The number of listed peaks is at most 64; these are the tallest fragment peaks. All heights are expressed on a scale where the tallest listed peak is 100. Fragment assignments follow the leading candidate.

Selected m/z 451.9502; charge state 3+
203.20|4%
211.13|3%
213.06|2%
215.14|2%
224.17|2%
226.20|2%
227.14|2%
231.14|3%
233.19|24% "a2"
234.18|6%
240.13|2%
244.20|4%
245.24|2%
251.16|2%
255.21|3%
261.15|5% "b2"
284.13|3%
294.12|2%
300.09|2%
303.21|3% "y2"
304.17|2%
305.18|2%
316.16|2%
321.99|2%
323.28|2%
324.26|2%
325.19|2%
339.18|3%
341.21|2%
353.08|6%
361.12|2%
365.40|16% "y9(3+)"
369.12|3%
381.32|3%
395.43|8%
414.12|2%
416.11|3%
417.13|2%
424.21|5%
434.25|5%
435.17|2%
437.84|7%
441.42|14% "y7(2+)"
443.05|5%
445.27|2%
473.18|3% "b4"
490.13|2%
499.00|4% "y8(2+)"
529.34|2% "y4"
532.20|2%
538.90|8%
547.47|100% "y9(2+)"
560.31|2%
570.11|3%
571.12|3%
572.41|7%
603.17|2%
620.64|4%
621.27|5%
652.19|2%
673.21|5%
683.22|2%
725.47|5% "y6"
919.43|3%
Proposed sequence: LFPDRPVLLKR
Confidence: secure, 99%
Chemical formula: C64H108N18O14
Calculated monoisotopic mass: 1352.8292 Da
Error: -0.3 ppm
Explained intensity: 50%
Protein's organism: Bacillus subtilis
Stretches of unproven order: L1-F2, P6-V7, K10-R11

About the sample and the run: Source species: Bacillus subtilis subsp. subtilis NCIB 3610 = ATCC 6051 = DSM 10. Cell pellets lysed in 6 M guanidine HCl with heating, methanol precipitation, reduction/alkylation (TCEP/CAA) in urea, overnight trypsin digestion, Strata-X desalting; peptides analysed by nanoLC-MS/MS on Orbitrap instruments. Sample conditions: strain: NCIB 3610; material: pellicle biofilm cells; time: 32 h. The peptides result from digestion with trypsin. Fragmentation = HCD. Fragment masses are of low resolution, good to about 0.5 m/z.